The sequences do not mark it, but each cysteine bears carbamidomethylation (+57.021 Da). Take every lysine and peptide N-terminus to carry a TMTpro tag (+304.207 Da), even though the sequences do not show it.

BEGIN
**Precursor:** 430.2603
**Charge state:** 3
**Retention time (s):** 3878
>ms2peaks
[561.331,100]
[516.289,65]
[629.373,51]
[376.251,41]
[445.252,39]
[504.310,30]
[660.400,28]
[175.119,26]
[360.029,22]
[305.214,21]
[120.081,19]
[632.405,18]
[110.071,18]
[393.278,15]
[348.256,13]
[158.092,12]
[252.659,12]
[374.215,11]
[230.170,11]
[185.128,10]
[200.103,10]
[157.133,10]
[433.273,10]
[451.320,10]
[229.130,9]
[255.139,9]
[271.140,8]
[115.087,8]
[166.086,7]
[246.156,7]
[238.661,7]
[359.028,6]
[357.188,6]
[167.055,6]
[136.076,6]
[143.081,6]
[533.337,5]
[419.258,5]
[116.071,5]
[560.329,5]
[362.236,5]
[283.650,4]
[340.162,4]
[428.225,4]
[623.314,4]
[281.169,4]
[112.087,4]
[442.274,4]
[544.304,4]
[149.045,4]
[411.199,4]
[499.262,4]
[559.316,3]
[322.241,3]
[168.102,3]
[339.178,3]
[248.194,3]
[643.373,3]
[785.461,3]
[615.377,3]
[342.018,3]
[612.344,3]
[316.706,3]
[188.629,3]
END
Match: AQGVLAAQAR
Conf.: secure
Elemental formula: C49[13C]7H98N16[15N]2O16
Monoisotopic mass: 1287.7584 Da
Mass error: +0.5 ppm
Backbone bonds with an ion: 9 of 9
Precursor neutral mass: 1287.759 Da
Stretches of unproven order: none
Marked peaks:
y1: 175.119
y2: 246.156
y3: 374.215
y4: 445.252
y5: 516.289
y6: 629.373
y8: 785.461
b1: 376.251
b2: 504.310
b3: 561.331
b4: 660.400
y1-NH3: 158.092
y2-NH3: 229.130
y3-NH3: 357.188
y4-NH3: 428.225
y5-NH3: 499.262
y6-NH3: 612.344
b3-NH3: 544.304
b4-NH3: 643.373
a1: 348.256
a3: 533.337
a4: 632.405
int AA-CO: 115.087
int AA: 143.081
int LA-CO: 157.133
int LA: 185.128
int AQ: 200.103
int AAQ: 271.140
immonium R-NH3: 112.087
intact tag: 305.214

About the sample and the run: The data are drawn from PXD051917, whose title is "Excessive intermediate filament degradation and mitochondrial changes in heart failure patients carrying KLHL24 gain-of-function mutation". The specimen is from Homo sapiens. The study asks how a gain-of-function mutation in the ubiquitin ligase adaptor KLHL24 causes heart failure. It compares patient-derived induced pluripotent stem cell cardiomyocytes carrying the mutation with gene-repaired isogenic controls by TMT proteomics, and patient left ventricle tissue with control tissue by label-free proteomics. Enzyme: trypsin. How were the spectra acquired? On Orbitrap Exploris 480, using HCD.